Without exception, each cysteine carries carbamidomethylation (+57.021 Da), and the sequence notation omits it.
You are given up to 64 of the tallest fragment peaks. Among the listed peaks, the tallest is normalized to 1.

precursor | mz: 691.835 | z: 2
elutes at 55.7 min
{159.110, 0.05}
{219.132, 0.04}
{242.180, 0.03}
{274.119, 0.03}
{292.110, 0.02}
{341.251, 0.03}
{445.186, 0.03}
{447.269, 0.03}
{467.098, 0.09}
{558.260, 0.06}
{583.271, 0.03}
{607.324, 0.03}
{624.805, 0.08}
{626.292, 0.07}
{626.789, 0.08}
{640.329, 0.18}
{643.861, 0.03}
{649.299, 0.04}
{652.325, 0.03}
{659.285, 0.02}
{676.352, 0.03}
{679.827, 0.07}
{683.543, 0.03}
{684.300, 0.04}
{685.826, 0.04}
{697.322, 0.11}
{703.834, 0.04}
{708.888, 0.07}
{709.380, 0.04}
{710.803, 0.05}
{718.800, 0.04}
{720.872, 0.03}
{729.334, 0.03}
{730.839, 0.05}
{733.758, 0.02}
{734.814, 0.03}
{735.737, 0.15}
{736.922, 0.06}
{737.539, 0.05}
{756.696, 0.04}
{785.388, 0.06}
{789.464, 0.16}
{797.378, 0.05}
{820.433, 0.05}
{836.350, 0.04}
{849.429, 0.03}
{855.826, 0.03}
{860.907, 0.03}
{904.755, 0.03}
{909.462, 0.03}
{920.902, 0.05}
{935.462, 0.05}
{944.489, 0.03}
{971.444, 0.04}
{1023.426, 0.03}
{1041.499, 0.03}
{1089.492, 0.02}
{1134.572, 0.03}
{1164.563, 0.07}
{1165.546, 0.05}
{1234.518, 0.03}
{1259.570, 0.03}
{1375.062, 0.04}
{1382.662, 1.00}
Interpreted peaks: 219.132 y2, 242.180 b2, 341.251 b3, 820.433 b7, 935.462 b8, 626.292 b11²⁺, 1234.518 b11-NH3, 1382.662 prec, 626.789 b11²⁺ isotope
Leading candidate: KIVNSFMDNDSI (prob. 90%)
Mods: none
Monoisotopic mass: 1381.6548 Da
Share of listed intensity explained: 34%
Bond coverage: 6 of 11
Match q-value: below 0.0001
Source protein: DUF302 domain-containing protein (CSP5_1827, A0A1N5WJ66)
Protein positions: 124-135
Species: Cuniculiplasma divulgatum
Measured neutral mass: 1381.655 Da
Order not shown by the fragments: K1-I2, N4-M7, N9-D10

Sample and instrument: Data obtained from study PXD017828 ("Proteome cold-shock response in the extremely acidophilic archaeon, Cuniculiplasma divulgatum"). The sample is from Cuniculiplasma divulgatum. Cells bead-beaten in ammonium bicarbonate with protease inhibitors; RapiGest denaturation, DTT/iodoacetamide, overnight trypsin digestion; glycophosphorylase B standard spiked; nanoACQUITY UPLC with SYNAPT G2-Si label-free quantification. Conditions of this sample: strain: S5 (JCM 30642T); material: cells; medium: modified DSMZ medium 88. Peptides were produced with trypsin as the protease.